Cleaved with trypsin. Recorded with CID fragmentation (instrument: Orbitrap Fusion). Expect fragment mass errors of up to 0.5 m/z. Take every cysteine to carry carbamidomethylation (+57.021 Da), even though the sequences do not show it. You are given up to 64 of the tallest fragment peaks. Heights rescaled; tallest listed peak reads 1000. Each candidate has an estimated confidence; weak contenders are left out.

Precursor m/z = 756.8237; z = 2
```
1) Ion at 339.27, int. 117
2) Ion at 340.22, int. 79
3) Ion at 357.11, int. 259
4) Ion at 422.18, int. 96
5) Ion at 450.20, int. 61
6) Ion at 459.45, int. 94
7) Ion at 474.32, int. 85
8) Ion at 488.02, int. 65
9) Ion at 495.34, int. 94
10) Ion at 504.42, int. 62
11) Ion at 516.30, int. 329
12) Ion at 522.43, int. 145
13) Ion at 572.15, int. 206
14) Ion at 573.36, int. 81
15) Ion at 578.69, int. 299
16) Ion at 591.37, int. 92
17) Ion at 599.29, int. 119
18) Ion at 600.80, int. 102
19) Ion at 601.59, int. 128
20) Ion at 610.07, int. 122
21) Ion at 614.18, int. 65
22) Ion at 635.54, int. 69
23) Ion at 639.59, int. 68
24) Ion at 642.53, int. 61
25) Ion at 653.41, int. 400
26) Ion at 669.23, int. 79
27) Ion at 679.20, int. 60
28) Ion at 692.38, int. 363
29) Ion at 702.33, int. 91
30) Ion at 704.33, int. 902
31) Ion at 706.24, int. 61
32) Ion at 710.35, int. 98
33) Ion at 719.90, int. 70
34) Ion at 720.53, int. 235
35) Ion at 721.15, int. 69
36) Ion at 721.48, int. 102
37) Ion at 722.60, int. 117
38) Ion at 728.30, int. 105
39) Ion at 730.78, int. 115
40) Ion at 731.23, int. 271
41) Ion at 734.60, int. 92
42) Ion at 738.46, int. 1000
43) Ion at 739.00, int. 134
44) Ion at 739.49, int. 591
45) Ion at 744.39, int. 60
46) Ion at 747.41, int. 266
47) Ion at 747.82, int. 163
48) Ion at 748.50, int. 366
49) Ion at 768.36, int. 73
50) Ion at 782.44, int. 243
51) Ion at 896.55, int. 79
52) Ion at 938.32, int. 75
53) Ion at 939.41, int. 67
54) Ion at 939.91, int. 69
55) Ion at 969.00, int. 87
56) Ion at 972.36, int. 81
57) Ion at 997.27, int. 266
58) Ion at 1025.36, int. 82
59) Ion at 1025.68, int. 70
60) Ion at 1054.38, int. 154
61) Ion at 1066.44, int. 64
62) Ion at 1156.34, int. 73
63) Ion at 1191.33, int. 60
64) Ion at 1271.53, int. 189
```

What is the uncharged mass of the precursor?
1511.633 Da [(m/z − 1.00728) × 2].

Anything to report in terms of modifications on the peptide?
Yes. Present: acetylation on the N-terminus.

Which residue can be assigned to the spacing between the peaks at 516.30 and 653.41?
That is a gap of 137.11, so it matches histidine (H) (residue mass 137.06).

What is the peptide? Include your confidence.
(+42.01)-AQDMNEEHGGNIR (prob. 99%)

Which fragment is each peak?
653.41: y6, 516.30: y5, 578.69: y10++, 731.23: b6, 997.27: b8, 357.11: b3, 782.44: y7, 1271.53: y11, 747.82: prec-H2O++, 1054.38: b9, 339.27: b3-H2O, 1025.36: y9

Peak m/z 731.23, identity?
Ion b6 is the peak at m/z 731.23: the first 6 residues (AQDMNE), charge 1+.

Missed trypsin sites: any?
No, none.

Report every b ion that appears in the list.
b3, b6, b8 and b9.

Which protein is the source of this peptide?
PHD-type domain-containing protein (AB1Y20_001259, A0AB34KBJ3), residues 2 to 14.